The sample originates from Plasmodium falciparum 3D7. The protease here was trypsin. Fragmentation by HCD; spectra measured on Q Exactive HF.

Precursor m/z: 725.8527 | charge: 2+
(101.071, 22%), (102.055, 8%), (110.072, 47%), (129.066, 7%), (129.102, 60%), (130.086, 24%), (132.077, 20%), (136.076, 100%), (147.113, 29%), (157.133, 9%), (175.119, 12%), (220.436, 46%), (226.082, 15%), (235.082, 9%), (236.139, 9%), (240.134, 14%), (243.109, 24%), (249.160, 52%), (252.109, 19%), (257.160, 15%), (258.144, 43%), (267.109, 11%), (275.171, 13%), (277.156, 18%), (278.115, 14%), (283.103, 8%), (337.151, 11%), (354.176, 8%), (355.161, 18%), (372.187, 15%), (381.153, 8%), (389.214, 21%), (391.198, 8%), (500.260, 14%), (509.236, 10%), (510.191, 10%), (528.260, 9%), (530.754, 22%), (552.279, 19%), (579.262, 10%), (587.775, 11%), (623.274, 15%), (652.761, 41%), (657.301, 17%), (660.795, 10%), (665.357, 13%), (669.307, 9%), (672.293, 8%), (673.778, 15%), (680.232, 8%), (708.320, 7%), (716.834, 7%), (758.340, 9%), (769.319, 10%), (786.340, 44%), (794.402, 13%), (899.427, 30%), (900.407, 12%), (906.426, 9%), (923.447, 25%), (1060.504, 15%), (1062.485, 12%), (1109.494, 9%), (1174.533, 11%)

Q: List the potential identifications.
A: IYNHEELYNQK
Reliability: secure
Not ruled out: nothing close

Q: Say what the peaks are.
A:
147.113,y1
275.171,y2
389.214,y3
552.279,y4
665.357,y5
794.402,y6
923.447,y7
1060.504,y8
530.754,y8^2
1174.533,y9
587.775,y9^2
669.307,y10^2
277.156,b2
391.198,b3
528.260,b4
657.301,b5
786.340,b6
899.427,b7
1062.485,b8
129.102,y1-H2O
130.086,y1-NH3
257.160,y2-H2O
258.144,y2-NH3
372.187,y3-NH3
906.426,y7-NH3
579.262,y9-NH3^2
660.795,y10-NH3^2
769.319,b6-NH3
249.160,a2
500.260,a4
716.834,p-H2O^2
243.109,NQ internal
252.109,NH internal
267.109,HE internal
278.115,YN internal
381.153,NHE internal
509.236,HEEL internal
510.191,NHEE internal
101.071,imm. Q
102.055,imm. E
110.072,imm. H
136.076,imm. Y

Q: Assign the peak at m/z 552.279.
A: m/z 552.279 corresponds to y4, i.e. the last 4 residues (YNQK), charge 1+.

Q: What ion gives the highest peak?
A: Ion imm. Y is the peak at m/z 136.076: the immonium ion of tyrosine.